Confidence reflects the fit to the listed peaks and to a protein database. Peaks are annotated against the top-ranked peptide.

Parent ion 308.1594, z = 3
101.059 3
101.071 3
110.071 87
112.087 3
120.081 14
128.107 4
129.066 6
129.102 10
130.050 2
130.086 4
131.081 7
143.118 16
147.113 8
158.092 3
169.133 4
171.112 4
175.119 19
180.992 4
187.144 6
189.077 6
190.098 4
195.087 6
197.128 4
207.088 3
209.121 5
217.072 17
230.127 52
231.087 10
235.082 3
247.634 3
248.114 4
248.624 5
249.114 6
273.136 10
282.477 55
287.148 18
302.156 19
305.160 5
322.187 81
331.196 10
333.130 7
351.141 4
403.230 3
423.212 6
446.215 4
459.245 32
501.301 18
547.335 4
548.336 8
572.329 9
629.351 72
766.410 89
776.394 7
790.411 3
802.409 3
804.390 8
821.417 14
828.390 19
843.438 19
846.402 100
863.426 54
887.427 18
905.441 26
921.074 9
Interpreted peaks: y1 +R 175.119; y2 +F 322.187; y3 +H 459.245; y3^2+ 230.127; y4 +I 572.329; y5 +G 629.351; y6 +H 766.410; b3 +[Acetyl]-NHG 351.141; y1-NH3 158.092; y2-NH3 305.160; b3-H2O 333.130; b4-H2O 446.215; a1 129.066; prec-H2O^3+ 302.156; int GI-CO 143.118; int GI 171.112; int HG 195.087; immonium H 110.071; immonium R-NH3 112.087; immonium F 120.081
Best match: [Acetyl]-NHGIHFR
Certainty: fairly high
Mods: acetylation on the N-terminus | Chemical formula: C41H59N15O10 | Bond coverage: 6 of 6 | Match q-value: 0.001 | Protein match: Ribulose bisphosphate carboxylase large chain (rbcL, Q3C1J4) | Location: 306-312 | Residues whose order the peaks leave open: none

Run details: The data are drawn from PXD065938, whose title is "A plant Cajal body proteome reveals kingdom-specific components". The biological material was derived from Nicotiana benthamiana. Recorded for this sample: material: leaf nuclear fractions and isolated Cajal bodies; extract: fluorescence-activated sorted nuclei and particles, crosslink reversed; method: label-free, Orbitrap Exploris 480, top20 HCD; pooled peak list. The digesting enzyme was trypsin. Note that fragments of known charge are reported as if singly charged.